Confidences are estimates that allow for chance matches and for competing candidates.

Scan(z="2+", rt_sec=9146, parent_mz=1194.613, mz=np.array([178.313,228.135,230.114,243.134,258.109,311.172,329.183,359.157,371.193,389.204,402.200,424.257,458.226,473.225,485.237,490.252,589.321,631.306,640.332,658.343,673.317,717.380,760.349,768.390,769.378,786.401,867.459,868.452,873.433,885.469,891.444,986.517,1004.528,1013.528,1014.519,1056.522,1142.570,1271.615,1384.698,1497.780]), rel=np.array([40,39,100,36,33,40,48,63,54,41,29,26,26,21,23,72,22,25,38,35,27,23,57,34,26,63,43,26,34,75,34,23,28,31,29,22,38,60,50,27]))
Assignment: VQTLSEQVQEELLSSQVTQEL - 0.99
Theoretical neutral mass: 2387.2068 Da | Intensity explained: 86% | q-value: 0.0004 | From protein: Apolipoprotein E (APOE, P02649) | Organism: Homo sapiens | Order not shown by the fragments: V1-Q2, L4-E6, Q19-L21
Fragment ions: 389.204 = y3; 490.252 = y4; 589.321 = y5; 717.380 = y6; 891.444 = y8; 1004.528 = y9; 228.135 = b2; 329.183 = b3; 658.343 = b6; 786.401 = b7; 885.469 = b8; 1013.528 = b9; 1142.570 = b10; 1271.615 = b11; 1384.698 = b12; 1497.780 = b13; 243.134 = y2-H2O; 371.193 = y3-H2O; 473.225 = y4-NH3; 873.433 = y8-H2O; 986.517 = y9-H2O; 311.172 = b3-H2O; 424.257 = b4-H2O; 640.332 = b6-H2O; 768.390 = b7-H2O; 769.378 = b7-NH3; 867.459 = b8-H2O; 230.114 = internal-QT; 258.109 = internal-EQ; 359.157 = internal-TQE; 402.200 = internal-SSQV; 458.226 = internal-LSEQ; 485.237 = internal-EQVQ

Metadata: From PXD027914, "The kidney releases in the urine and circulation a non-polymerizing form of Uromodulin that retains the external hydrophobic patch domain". This sample is of Homo sapiens origin. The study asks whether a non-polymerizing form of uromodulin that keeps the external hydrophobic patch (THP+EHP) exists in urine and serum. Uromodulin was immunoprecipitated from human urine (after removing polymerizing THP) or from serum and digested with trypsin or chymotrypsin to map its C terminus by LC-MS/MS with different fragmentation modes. The sample: method: Orbitrap Fusion Lumos, chymotrypsin digest, EThcD. Proteolytic enzyme: chymotrypsin. Ions fragmented via HCD.